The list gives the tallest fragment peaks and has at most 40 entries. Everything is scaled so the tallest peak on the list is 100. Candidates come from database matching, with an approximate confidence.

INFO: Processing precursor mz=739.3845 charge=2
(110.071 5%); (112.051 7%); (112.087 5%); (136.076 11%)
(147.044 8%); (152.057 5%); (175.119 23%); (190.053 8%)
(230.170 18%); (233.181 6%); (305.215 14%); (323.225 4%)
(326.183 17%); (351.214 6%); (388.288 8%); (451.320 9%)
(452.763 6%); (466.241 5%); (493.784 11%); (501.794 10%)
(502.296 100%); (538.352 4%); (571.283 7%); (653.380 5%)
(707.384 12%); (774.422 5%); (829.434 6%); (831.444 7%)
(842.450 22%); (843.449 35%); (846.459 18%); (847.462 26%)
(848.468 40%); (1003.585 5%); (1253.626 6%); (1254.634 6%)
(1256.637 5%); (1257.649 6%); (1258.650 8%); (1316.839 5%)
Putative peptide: [Acetyl]-M[Oxidation]VADPPRDSK[TMTpro]
Assignment confidence: 0.99
PTMs: acetylation on the N-terminus, oxidation on M1 and a TMTpro tag on K10 | Monoisotopic mass: 1476.7567 Da | Matched intensity: 36% | Bonds covered: 5 of 9 | Protein match: Neutral amino acid transporter B(0) (SLC1A5, Q15758) | Protein positions: 1-10 | Species: Homo sapiens | Observed mass: 1476.754 Da
Peak assignments:
451.320: y1
538.352: y2
653.380: y3
1003.585: y6
502.296: y6++
190.053: b1
493.784: y6-NH3++
707.384: prec-CH4SO++
351.214: internal-PPR
466.241: internal-DPPR
112.087: R-NH3 immonium
305.215: intact tag

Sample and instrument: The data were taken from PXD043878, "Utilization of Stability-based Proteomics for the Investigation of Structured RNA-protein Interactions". The sample was sourced from Homo sapiens. Recorded for this sample: strain: LNCaP; material: nuclear lysate. The digest was prepared with trypsin. Instrument: Orbitrap Exploris 480, HCD.